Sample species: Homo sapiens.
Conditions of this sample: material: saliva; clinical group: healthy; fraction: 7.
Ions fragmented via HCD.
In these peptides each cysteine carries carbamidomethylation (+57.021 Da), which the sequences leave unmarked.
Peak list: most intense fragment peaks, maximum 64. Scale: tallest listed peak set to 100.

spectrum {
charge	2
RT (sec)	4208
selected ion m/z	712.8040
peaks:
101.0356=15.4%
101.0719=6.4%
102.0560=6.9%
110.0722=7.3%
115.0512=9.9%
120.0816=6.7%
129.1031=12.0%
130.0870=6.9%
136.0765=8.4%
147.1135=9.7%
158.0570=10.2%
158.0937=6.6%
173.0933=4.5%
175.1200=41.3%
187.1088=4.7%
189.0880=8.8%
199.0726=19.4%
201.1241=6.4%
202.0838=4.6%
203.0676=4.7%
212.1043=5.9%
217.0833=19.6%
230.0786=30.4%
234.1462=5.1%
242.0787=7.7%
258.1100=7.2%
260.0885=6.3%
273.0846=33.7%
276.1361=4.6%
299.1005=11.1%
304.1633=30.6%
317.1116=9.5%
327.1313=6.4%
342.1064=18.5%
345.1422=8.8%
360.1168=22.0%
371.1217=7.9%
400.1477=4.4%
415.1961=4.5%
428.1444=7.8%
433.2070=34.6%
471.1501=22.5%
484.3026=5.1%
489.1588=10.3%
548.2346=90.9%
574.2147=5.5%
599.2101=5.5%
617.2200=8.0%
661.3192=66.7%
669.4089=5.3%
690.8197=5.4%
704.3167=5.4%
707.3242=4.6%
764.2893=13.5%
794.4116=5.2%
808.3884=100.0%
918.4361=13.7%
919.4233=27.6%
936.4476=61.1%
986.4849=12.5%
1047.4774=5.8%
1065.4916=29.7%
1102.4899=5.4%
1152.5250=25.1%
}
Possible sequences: {"(+43.01)-GGDSEQFIDEER": "likely", "(+43.01)-GGDSEQFLDEER": "long shot"}
Measured neutral mass: 1423.593 Da
Assigned peaks (best match):
101.04: b1
101.07: imm. Q
102.06: imm. E
120.08: imm. F
158.06: b2
158.09: y1-NH3
175.12: y1
189.09: internal-SE-CO
199.07: internal-SE-H2O
203.07: internal-DS
217.08: internal-SE
242.08: internal-GDS-H2O
258.11: internal-EQ
260.09: internal-GDS
273.08: b3
276.14: internal-QF
304.16: y2
327.13: internal-SEQ-H2O
342.11: b4-H2O
345.14: internal-SEQ
360.12: b4
415.20: y3-H2O
433.21: y3
471.15: b5-H2O
489.16: b5
548.23: y4
599.21: b6-H2O
617.22: b6
661.32: y5
764.29: b7
808.39: y6
918.44: y7-H2O
919.42: y7-NH3
936.45: y7
1047.48: y8-H2O
1065.49: y8
1152.53: y9